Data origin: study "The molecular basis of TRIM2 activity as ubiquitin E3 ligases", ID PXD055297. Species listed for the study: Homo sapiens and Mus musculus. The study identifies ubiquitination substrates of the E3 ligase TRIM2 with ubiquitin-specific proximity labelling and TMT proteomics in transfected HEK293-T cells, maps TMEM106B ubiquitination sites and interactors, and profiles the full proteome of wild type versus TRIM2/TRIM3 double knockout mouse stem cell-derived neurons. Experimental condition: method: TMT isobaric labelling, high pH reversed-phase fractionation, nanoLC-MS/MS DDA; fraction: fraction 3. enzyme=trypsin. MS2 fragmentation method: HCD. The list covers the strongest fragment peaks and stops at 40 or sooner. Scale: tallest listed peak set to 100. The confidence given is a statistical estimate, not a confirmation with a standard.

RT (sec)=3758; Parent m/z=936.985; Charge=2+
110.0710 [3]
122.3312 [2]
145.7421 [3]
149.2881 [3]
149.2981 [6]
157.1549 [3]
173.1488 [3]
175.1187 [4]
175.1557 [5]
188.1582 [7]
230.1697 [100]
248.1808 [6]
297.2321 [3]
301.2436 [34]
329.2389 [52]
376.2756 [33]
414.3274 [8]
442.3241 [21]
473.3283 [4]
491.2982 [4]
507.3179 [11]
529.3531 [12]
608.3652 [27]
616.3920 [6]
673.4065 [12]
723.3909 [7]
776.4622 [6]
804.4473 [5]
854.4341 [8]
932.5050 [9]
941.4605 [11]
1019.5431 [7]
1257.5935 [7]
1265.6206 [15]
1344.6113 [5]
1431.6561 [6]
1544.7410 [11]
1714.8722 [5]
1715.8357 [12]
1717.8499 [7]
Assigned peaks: 376.28 is y1 +K(+229.16), 507.32 is y2 +M, 608.37 is y3 +T, 723.39 is y4 +D, 854.43 is y5 +M, 941.46 is y6 +S, 1257.59 is y9 +GMQ, 1344.61 is y10 +S, 1431.66 is y11 +S, 1544.74 is y12 +I, 329.24 is b1 +(+229.16)-V, 442.32 is b2 +I, 529.35 is b3 +S, 616.39 is b4 +S, 673.41 is b5 +G, 804.45 is b6 +M, 932.51 is b7 +Q, 1019.54 is b8 +S, 1265.62 is b10 +MD, 301.24 is a1, 414.33 is a2, 230.17 is tag ion
Hits:
#1 (+229.16)-VISSGMQSMDTMK(+229.16), probability 99%
PTMs: a TMT 6/10/11-plex tag on the N-terminus and a TMT 6/10/11-plex tag on K13 | Calculated mass: 1871.9561 Da | Bonds covered: 12 of 12